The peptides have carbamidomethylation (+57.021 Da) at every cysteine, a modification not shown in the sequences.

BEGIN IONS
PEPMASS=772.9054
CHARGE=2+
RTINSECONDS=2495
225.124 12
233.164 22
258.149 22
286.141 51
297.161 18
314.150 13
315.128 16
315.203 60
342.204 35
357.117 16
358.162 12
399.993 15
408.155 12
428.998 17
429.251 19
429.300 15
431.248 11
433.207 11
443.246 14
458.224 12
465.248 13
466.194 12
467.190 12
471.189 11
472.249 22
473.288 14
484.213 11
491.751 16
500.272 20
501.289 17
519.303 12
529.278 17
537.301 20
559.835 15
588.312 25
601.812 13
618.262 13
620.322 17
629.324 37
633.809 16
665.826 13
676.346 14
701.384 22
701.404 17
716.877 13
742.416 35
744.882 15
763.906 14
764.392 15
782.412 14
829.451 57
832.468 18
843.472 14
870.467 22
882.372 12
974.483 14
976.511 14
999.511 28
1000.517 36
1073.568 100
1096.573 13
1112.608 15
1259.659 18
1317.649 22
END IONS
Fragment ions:
- 258.149: a3
- 286.141: b3
- 315.128: internal EAN
- 315.203: y3
- 429.251: y4
- 433.207: b4
- 491.751: y9-NH3++
- 629.324: y6
- 742.416: y7
- 763.906: precursor-H2O++
- 764.392: precursor-NH3++
- 870.467: y8
- 999.511: y9
- 1112.608: y10
- 1259.659: y11
Assignment: DGIFLEQLEANPAK - 99%
Modifications: none | Theoretical neutral mass: 1543.7882 Da | Precursor error: +5.2 ppm | Cleavages seen: 8 of 13 | Protein's organism: Brucella abortus

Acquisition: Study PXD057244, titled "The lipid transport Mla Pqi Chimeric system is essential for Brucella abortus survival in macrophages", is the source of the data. Taxon: Brucella abortus. Peptides were generated by digestion with trypsin. For these measurements the instrument was timsTOF Pro.